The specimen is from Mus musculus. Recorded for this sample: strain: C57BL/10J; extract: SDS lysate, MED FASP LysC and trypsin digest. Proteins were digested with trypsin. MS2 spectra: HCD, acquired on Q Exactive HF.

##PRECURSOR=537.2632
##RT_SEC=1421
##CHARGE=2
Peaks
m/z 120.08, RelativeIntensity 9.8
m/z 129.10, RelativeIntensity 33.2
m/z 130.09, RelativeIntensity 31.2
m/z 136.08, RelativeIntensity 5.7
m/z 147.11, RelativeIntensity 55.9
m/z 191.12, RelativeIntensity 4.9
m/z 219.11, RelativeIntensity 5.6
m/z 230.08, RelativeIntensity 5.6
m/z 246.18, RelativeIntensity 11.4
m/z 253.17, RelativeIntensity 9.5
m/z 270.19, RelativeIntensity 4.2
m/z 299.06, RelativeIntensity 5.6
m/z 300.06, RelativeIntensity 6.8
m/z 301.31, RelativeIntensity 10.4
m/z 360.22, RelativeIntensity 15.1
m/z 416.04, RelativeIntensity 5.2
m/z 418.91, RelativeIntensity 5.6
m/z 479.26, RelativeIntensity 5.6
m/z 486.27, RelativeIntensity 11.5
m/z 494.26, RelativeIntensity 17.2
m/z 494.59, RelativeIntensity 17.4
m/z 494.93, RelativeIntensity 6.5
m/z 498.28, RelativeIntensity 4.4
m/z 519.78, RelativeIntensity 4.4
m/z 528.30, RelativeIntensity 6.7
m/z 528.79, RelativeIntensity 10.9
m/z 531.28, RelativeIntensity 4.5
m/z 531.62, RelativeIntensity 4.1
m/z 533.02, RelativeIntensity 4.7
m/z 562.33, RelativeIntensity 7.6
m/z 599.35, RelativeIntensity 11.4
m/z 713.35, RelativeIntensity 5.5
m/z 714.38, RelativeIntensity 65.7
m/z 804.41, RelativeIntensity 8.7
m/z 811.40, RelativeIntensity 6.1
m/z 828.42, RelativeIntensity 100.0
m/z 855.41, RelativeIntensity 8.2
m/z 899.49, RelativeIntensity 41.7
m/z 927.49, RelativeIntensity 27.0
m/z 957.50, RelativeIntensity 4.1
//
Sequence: FAAAYCRSGK - 90%
Mods: none
Calculated mass: 1072.5124 Da
Mass error: -0.5 ppm
Intensity explained: 26%
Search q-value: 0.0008
Source protein: Pyruvate dehydrogenase E1 component subunit alpha, somatic form, mitochondrial (Pdha1, P35486)
Location: 268-277
Taxon: Mus musculus
Neutral mass: 1072.512 Da
Order not shown by the fragments: F1-A2, Y5-G9
Peak assignments: {"120.08": "F immonium", "129.10": "y(1)-H2O+", "130.09": "y(1)-NH3+", "136.08": "Y immonium", "147.11": "y(1)+", "191.12": "a(2)+", "219.11": "b(2)+", "713.35": "y(6)+", "855.41": "y(8)+"}